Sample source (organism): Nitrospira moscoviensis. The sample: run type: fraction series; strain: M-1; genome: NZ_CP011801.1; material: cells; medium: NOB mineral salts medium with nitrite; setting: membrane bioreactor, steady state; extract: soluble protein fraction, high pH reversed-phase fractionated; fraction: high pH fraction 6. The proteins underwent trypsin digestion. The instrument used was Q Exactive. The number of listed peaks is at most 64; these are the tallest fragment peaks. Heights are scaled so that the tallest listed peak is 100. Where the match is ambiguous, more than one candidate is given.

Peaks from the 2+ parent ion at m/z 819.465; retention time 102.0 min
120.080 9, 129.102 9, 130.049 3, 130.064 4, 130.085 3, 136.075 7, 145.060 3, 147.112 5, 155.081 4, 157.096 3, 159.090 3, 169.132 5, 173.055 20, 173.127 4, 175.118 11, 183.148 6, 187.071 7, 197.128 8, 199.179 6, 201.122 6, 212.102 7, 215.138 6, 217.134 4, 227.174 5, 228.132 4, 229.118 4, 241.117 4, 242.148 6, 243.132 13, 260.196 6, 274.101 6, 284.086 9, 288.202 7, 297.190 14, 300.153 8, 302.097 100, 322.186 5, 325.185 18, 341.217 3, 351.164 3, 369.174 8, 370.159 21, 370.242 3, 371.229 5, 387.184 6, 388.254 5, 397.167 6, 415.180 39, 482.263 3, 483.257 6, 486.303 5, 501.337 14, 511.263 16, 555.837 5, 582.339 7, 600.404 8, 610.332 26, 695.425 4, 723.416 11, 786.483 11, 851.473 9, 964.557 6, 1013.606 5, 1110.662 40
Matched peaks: 147.112 = y1 +K, 260.196 = y2 +L, 388.254 = y3 +Q, 501.337 = y4 +I, 600.404 = y5 +V, 786.483 = y6 +W, 1013.606 = y9 +GGI, 1110.662 = y10 +P, 555.837 = y10++, 173.055 = b2 +DG, 302.097 = b3 +E, 415.180 = b4 +L, 129.102 = y1-H2O, 130.085 = y1-NH3, 370.242 = y3-H2O, 371.229 = y3-NH3, 284.086 = b3-H2O, 397.167 = b4-H2O, 145.060 = a2, 274.101 = a3, 387.184 = a4, 155.081 = internal PG, 187.071 = internal GE, 199.179 = internal LL-CO, 212.102 = internal PGG, 215.138 = internal EL-CO, 227.174 = internal LL, 228.132 = internal GGI, 242.148 = internal IQ, 243.132 = internal EL, 300.153 = internal GEL, 325.185 = internal LPGG, 341.217 = internal VIQ, 511.263 = internal PGGIW, 610.332 = internal PGGIWV, 159.090 = imm. W
Peptide candidates:
#1 DGELLPGGIWVIQLK (prob. 0.99)
Modifications: none
Molecular formula: C77H124N18O21
Bonds covered: 11 of 14
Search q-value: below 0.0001
Source protein: Metallo-beta-lactamase domain-containing protein (NITMOv2_1319, A0A0K2GAX6)
Position in protein: 100-114
Protein's organism: Nitrospira moscoviensis